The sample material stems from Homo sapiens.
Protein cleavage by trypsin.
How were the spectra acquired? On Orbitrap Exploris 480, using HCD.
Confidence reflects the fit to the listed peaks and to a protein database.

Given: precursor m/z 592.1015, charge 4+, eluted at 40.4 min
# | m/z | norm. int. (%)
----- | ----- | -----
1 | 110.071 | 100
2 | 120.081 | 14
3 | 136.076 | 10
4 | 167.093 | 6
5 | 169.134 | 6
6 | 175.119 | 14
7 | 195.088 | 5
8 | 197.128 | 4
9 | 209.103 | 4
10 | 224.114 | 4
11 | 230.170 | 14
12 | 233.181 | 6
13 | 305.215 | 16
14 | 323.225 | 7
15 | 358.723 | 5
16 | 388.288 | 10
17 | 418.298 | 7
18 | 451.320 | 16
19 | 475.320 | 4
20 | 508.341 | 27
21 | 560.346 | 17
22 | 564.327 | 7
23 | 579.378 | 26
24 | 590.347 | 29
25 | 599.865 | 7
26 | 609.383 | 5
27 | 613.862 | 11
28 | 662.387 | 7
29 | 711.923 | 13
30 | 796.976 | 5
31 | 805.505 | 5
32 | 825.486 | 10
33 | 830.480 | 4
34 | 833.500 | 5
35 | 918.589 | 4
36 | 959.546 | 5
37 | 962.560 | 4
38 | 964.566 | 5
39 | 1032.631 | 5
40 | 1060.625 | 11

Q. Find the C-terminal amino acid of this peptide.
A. That is lysine (K).

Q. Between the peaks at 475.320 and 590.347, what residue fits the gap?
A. Taking the difference yields 115.027, in agreement with aspartate (D), residue mass 115.027.

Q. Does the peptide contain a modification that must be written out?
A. Yes, this peptide has a TMTpro tag on the N-terminus and a TMTpro tag on K18.

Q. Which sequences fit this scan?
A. [TMTpro]-GLDPARVNVPVIGGHAGK[TMTpro] [99%]

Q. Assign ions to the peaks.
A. 451.320 [y1], 508.341 [y2], 579.378 [y3], 358.723 [y4++], 830.480 [y6], 475.320 [b2], 590.347 [b3], 564.327 [b8++], 613.862 [b9++], 662.387 [b10++], 711.923 [b11++], 796.976 [b13++], 825.486 [b14++], 167.093 [internal GH-CO], 169.134 [internal VP-CO], 195.088 [internal GH], 197.128 [internal VP], 209.103 [internal HA], 110.071 [immonium H], 305.215 [intact tag]

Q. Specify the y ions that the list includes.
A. y1, y2, y3, y4 and y6.